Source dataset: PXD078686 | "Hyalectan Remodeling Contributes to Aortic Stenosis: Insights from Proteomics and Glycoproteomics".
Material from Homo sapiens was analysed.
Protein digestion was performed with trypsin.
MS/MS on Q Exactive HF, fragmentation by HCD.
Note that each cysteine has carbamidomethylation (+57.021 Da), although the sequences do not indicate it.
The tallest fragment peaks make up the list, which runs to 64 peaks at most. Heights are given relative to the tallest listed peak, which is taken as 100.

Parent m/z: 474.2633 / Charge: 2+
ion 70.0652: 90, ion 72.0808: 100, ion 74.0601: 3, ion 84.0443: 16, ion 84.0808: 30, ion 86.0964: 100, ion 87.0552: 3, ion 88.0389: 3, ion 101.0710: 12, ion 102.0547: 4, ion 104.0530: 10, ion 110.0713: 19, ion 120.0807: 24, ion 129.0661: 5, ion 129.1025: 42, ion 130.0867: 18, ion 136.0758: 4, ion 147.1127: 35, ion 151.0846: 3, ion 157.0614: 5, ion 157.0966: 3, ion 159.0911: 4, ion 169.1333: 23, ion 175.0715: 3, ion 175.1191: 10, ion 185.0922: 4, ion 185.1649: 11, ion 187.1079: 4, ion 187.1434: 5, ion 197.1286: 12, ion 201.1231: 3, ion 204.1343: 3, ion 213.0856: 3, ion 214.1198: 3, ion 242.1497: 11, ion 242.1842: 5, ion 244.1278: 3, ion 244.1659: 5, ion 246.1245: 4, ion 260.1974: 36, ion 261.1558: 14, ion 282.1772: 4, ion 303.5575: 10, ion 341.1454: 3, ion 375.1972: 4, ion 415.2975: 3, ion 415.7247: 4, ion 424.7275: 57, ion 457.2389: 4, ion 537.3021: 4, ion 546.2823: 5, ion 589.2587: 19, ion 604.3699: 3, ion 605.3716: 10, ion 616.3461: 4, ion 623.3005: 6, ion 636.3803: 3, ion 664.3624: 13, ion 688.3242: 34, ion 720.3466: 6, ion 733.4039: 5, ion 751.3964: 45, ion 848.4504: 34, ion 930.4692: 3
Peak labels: 147.1127 (y1 +K), 260.1974 (y2 +L), 664.3624 (y6), 751.3964 (y7 +S), 848.4504 (y8 +P), 424.7275 (y8++), 197.1286 (b2 +VP), 688.3242 (b7), 129.1025 (y1-H2O), 130.0867 (y1-NH3), 242.1842 (y2-H2O), 415.7247 (y8-H2O++), 169.1333 (a2), 157.0966 (internal PS-CO), 185.0922 (internal PS), 589.2587 (internal PSGLPD(na)), 70.0652 (Imm-P), 72.0808 (Imm-V), 84.0808 (Imm-K-NH3), 86.0964 (Imm-L/I)
Candidate peptides:
  VPSGLPDLK plus a sodium ion in place of a proton (+21.982 Da), site not determined	good, 90%
Protein: Biglycan (BGN, P21810)
Residues: 292-300